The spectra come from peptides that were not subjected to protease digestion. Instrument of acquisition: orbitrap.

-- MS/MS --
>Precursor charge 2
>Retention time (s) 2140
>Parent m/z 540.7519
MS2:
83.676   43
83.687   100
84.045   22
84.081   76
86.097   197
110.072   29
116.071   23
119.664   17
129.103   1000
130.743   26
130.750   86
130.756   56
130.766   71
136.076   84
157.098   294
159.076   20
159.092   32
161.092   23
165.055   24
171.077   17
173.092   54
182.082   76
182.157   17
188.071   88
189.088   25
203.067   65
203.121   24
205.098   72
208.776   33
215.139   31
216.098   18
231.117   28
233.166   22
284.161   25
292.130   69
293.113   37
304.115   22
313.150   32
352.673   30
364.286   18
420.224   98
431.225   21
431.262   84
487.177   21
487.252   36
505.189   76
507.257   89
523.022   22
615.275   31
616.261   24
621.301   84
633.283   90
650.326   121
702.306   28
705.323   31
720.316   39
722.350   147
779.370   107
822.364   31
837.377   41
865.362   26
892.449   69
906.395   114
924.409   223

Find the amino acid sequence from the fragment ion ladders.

For precursor m/z 540.7519 and charge 2+: neutral mass 1079.489 Da.

The y ions, taken from the C-terminus, build up from water plus a proton (19.018):
y1 205.098: +186.080 = W
y2 292.130: +87.032 = S
y3 420.224: +128.094 = K
y4 507.257: +87.033 = S
y5 621.301: +114.044 = N
y6 722.350: +101.049 = T
y7 837.377: +115.027 = D
y8 924.409: +87.032 = S
MH+ - last y ion: 156.09 = possibly R, or G + V

These singly charged ions give only part of the sequence: {156.09}SDTNSKSW.

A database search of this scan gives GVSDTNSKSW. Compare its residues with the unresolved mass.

GV accounts for the 156.09 gap (calc. 156.090).
Total: 1079.488 Da calculated, 1079.489 Da from the precursor.

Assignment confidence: near certain, 99%
Peak assignments: {"84.081": "immonium K-NH3", "129.103": "a2", "157.098": "b2", "159.092": "immonium W", "203.067": "internal-SD", "205.098": "y1", "216.098": "internal-TN", "292.130": "y2", "304.115": "internal-SDT", "352.673": "y6-H2O++", "420.224": "y3", "431.225": "internal-TNSK", "507.257": "y4", "621.301": "y5", "705.323": "y6-NH3", "722.350": "y6", "837.377": "y7", "906.395": "y8-H2O", "924.409": "y8"}